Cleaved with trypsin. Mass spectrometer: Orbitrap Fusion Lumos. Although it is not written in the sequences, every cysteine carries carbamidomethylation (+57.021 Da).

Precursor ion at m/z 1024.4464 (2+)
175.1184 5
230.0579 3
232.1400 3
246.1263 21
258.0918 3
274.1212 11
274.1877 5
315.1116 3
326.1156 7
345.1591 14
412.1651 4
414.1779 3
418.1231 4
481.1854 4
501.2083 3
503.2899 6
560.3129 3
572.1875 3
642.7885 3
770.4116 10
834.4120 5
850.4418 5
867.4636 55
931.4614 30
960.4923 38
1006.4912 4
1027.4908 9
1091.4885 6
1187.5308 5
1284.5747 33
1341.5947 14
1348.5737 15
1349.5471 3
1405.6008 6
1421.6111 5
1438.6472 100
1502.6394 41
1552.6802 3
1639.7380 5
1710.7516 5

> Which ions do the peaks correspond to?
| m/z | ion |
|---|---|
| 175.12 | y1 |
| 232.14 | y2 |
| 246.13 | a2 |
| 274.12 | b2 |
| 315.11 | int. GPC |
| 345.16 | b3 |
| 412.17 | int. PGPC |
| 414.18 | b4-H2O |
| 418.12 | int. PCC |
| 503.29 | y5 |
| 770.41 | y8-CH4SO |
| 834.41 | y8 |
| 867.46 | y9-CH4SO |
| 931.46 | y9 |
| 1027.49 | y10-CH4SO |
| 1091.49 | y10 |
| 1187.53 | y11-CH4SO |
| 1284.57 | y12-CH4SO |
| 1341.59 | y13-CH4SO |
| 1348.57 | y12 |
| 1405.60 | y13 |
| 1438.65 | y14-CH4SO |
| 1502.64 | y14 |

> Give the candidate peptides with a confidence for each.
1) CLASNPGPCCPPSM[+15.9949]GLTGR 0.99

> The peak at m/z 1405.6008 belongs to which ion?
The annotation at m/z 1405.6008 is y13, which stands for the last 13 residues (GPCCPPSMGLTGR), charge 1+.

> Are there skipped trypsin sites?
None present.

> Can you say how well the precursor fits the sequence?
With a calculated m/z of 1024.4445, the error comes to +1.9 ppm.